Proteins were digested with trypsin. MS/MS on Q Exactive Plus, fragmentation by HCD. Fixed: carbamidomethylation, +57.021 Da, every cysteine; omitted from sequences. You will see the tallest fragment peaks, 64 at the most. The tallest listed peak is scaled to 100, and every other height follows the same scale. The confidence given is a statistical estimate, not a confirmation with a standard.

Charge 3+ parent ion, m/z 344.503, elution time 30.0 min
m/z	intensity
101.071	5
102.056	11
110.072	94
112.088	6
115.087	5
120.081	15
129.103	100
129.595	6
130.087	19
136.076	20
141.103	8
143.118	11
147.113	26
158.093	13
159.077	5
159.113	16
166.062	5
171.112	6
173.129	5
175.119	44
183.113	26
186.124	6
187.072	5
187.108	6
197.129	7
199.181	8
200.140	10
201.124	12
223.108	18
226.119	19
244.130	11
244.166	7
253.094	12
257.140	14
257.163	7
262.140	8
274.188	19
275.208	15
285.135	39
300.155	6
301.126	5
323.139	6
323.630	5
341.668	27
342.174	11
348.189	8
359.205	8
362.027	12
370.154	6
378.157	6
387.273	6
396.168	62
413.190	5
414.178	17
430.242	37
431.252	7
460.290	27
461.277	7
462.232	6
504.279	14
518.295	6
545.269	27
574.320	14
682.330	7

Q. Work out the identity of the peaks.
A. y(1) +R at 175.119; y(3) +PS at 359.205; y(4) +A at 430.242; y(5) +D at 545.269; y(6) +H at 682.330; y(6)++ at 341.668; b(2) +VS at 187.108; y(1)-NH3 at 158.093; a(2) at 159.113; immonium H at 110.072; immonium R-NH3 at 112.088; immonium Y at 136.076

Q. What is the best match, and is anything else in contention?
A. VSYHDAPSR
Certainty: 0.99

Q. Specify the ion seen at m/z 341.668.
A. Peak at m/z 341.668, assigned y(6)++: the last 6 residues (HDAPSR), charge 2+.